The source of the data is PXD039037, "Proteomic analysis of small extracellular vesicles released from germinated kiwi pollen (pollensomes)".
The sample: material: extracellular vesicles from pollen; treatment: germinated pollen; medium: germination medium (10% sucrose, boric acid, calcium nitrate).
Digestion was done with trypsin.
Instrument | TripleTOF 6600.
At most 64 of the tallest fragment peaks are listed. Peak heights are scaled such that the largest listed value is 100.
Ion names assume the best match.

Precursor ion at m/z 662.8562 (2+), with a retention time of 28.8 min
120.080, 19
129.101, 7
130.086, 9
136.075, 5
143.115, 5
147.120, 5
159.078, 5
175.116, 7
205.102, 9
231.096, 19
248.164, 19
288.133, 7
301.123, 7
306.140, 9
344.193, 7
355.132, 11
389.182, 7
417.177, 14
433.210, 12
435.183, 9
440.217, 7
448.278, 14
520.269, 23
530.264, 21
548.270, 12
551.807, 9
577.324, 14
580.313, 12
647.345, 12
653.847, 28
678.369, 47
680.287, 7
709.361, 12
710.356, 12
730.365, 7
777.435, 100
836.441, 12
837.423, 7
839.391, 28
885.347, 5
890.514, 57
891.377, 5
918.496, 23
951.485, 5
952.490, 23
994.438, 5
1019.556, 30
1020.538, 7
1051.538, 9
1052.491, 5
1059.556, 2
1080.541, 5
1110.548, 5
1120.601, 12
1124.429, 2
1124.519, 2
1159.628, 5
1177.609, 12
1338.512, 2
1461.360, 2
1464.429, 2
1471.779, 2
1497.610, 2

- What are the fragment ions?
  248.164 = y2 +TK, 448.278 = y4 +TV, 577.324 = y5 +E, 678.369 = y6 +T, 777.435 = y7 +V, 890.514 = y8 +I, 1019.556 = y9 +E, 1120.601 = y10 +T, 1177.609 = y11 +G, 306.140 = b3 +FGT, 435.183 = b4 +E, 548.270 = b5 +I, 647.345 = b6 +V, 129.101 = y1-H2O, 130.086 = y1-NH3, 551.807 = y10-H2O^2, 1159.628 = y11-H2O, 580.313 = y11-H2O^2, 288.133 = b3-H2O, 417.177 = b4-H2O, 530.264 = b5-H2O, 730.365 = b7-H2O, 1059.556 = b10-H2O, 653.847 = precursor-H2O^2, 159.078 = int. GT, 231.096 = int. TE, 120.080 = imm. F

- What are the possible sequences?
  - FGTEIVTETVTK (prob. 99%)

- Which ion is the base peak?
  Assignment for m/z 777.435: y7, i.e. the last 7 residues (VTETVTK), charge 1+.

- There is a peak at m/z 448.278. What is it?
  The signal at m/z 448.278 corresponds to y4, namely the last 4 residues (TVTK), charge 1+.

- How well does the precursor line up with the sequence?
  A theoretical m/z of 662.8534 puts the error at +4.3 ppm.

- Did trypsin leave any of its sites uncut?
  No.